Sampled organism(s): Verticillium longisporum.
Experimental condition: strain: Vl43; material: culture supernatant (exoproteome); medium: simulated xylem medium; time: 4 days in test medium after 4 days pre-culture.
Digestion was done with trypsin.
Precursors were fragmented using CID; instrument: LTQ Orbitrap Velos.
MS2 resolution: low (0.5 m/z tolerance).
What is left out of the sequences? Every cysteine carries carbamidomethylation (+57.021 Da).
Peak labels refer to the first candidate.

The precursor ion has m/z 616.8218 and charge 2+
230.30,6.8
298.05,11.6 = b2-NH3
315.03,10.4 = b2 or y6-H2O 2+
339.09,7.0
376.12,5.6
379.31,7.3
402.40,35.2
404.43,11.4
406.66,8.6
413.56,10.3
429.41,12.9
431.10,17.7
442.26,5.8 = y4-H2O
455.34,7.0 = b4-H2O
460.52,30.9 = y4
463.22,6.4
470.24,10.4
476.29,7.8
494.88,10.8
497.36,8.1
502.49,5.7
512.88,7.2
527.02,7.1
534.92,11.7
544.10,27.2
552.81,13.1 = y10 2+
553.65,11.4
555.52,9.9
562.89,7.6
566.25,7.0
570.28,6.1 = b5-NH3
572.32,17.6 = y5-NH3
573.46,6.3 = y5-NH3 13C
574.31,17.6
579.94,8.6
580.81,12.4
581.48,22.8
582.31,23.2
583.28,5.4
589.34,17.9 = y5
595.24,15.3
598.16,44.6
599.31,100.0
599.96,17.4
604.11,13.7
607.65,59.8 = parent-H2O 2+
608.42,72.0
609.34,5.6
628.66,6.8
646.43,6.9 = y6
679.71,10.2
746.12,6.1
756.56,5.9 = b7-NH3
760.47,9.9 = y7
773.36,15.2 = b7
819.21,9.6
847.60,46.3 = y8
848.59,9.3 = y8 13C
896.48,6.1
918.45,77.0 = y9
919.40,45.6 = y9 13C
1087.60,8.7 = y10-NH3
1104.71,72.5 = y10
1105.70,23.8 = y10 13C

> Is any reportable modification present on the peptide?
None.

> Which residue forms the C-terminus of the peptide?
R (arginine).

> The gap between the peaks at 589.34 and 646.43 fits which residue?
A difference of 57.09 is observed; it matches glycine (G), residue mass 57.02.

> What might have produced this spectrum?
KWASNGETALR
Chance of being right: 99%

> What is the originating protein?
Uncharacterized protein (BN1723_000316, A0A0G4LEN0), residues 67 to 77; it is shared, with other genes numbering 3.

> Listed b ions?
b7.

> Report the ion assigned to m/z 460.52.
mz=460.52; ion=y4; description=the last 4 residues (TALR), charge 1+